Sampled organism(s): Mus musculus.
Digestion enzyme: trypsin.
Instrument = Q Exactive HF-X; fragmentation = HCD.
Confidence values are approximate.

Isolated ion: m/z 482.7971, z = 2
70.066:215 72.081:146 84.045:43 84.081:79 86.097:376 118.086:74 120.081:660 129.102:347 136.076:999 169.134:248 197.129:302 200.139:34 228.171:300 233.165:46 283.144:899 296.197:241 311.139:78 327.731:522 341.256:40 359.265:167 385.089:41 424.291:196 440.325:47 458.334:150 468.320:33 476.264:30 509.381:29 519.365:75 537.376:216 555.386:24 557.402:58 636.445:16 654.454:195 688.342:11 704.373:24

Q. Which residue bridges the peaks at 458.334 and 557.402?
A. With a residue mass of 99.068, valine (V) matches the gap of 99.068.

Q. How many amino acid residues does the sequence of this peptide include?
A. Peptide length = 8 residues.

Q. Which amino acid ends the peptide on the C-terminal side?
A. Valine, written V.

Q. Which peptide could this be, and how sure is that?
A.
  YFPVVKLV [confident, 99%]

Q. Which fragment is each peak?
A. 136.076 imm. Y, 283.144 a2, 120.081 imm. F, 327.731 y6(2+), 86.097 imm. L/I, 197.129 internal-PV, 228.171 internal-VK, 169.134 internal-PV-CO, 296.197 internal-PVV, 537.376 internal-PVVKL, 70.066 imm. P, 424.291 internal-PVVK, 654.454 y6, 359.265 y3, 458.334 y4, 72.081 imm. V, 84.081 imm. K-NH3, 311.139 b2, 118.086 y1, 557.402 y5, 440.325 y4-H2O, 341.256 y3-H2O